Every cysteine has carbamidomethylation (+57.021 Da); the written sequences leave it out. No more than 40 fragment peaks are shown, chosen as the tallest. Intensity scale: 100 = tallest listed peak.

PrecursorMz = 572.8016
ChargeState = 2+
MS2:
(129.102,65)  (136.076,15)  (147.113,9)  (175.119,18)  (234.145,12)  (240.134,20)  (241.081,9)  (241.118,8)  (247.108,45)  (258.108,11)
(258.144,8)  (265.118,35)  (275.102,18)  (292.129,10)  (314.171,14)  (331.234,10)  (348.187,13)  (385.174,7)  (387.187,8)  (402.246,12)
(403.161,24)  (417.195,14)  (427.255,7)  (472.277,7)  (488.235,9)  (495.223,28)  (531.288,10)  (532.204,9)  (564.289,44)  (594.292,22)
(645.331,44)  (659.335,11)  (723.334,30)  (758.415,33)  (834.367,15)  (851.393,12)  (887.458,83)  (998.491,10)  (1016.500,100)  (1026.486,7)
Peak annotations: y1 at 175.12; b2-H2O at 240.13; b2-NH3 at 241.12; b2 at 258.14; b3 at 387.19; y3 at 402.25; y4 at 531.29; precursor-NH3++ at 564.29; y5 at 645.33; y6 at 758.42; y7 at 887.46; y8-H2O at 998.49; y8 at 1016.50
Likeliest peptide: KEEINELNR (firm)
Molecular formula: C47H81N15O18 | Precursor error: +0.2 ppm | Share of listed intensity explained: 46% | Bonds covered: 7 of 8 | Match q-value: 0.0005 | Neutral mass: 1143.589 Da | Peptide ends: one end was not made by the enzyme | Residues whose order the peaks leave open: L7-N8

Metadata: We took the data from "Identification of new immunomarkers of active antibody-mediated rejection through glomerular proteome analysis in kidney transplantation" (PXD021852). Sample: Homo sapiens. Recorded for this sample: material: laser-microdissected glomeruli from FFPE kidney allograft biopsy. For digestion, trypsin was used. Recorded on Orbitrap Fusion Lumos.